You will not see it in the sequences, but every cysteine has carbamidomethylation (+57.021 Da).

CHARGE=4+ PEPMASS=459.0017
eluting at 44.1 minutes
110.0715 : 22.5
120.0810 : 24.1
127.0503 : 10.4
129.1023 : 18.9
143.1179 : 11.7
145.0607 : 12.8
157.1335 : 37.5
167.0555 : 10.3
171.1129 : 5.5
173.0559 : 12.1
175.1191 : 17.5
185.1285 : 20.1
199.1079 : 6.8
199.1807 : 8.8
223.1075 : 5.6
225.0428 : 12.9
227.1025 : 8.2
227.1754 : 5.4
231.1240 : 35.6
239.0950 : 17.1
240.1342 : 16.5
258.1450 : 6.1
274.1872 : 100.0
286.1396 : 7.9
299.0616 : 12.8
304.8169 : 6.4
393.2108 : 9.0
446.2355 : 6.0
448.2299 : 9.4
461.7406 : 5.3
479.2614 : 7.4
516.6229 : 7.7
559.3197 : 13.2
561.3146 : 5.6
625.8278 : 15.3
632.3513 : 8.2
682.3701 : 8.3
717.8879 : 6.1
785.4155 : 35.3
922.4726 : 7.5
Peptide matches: {"DGLLAIAEKHPEIGDVR": 0.99}
Modified residues: none | Chemical formula: C80H133N23O26 | Explained intensity: 66% | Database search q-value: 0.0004 | Protein match: 4-aminobutyrate aminotransferase GabT (gabT, P22256) | Neutral mass: 1831.978 Da | Order taken from the database: D1-G2, A7-K9, P11-E12, G14-D15
Peak annotations: imm H 110.0715, int GL-CO 143.1179, a2 145.0607, int LA-CO 157.1335, int GL 171.1129, b2 173.0559, y1 175.1191, int LA 185.1285, int PE-CO 199.1079, int LL-CO 199.1807, int PE 227.1025, int LL 227.1754, a3 258.1450, y2 274.1872, b3 286.1396, y7²⁺ 393.2108, y4 446.2355, y8²⁺ 461.7406, y14³⁺ 516.6229, y5 559.3197, y11²⁺ 625.8278, y12²⁺ 682.3701, y13²⁺ 717.8879, y7 785.4155, y8 922.4726

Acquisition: The sample material stems from Escherichia coli. Conditions of this sample: strain: K-12 BW25113; material: cell lysate (soluble high molecular weight proteome); treatment: crosslinked with disuccinimidyl suberate; extract: SEC fractions pooled, SCX and hSAX fractionation; fraction: SCX 18, hSAX 10. Protein digestion was performed with trypsin. For these measurements the instrument was Q Exactive.